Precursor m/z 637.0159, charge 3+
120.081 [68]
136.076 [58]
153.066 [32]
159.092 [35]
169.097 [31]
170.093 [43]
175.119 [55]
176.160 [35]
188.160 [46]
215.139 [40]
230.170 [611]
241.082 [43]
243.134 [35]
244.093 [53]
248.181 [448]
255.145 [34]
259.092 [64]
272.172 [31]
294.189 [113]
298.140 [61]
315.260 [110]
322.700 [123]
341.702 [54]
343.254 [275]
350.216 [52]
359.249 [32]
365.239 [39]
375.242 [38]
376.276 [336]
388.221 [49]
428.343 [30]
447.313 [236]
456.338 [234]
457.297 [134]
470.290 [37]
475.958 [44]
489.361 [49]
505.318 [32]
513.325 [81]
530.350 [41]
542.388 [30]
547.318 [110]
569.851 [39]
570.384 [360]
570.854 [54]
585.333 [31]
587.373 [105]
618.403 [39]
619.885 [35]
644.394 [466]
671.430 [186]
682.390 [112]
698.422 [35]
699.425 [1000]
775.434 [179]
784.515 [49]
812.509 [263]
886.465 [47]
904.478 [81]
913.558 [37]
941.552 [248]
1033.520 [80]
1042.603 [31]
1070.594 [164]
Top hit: [TMT6plex]-LINEIEEM[Oxidation]GGMAK[TMT6plex]
How sure: possible
Also possible: [TMT6plex]-LINEIEEMGGM[Oxidation]AK[TMT6plex], unlikely
These differ only in where the modification sits.
Source protein: Methylmalonyl-CoA mutase, mitochondrial (MMUT, P22033)
Position in protein: 445-457
Protein's organism: Homo sapiens
Fragment annotation (best match):
- y1, 376.28
- y2, 447.31
- b1, 343.25
- b2, 456.34
- b3, 570.38
- b4, 699.43
- b5, 812.51
- b6, 941.55
- b7, 1070.59
- y1-NH3, 359.25
- y6-CH4SO, 775.43
- y7-CH4SO, 904.48
- y8-CH4SO, 1033.52
- a1, 315.26
- a2, 428.34
- a3, 542.39
- a4, 671.43
- a5, 784.52
- a6, 913.56
- a7, 1042.60
- int. EI-CO, 215.14
- int. EE-H2O, 241.08
- int. EI, 243.13
- int. NE, 244.09
- int. EE, 259.09
- tag ion, 230.17

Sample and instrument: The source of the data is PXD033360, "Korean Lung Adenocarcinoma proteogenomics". Organism of origin: Homo sapiens. Experimental condition: material: lung tissue; clinical group: never-smoker lung adenocarcinoma without EGFR or ALK alteration; extract: tryptic peptides, high-pH reversed-phase fraction, global proteome; fraction: 20. The protease used was trypsin. Run on Q Exactive, fragmented with HCD.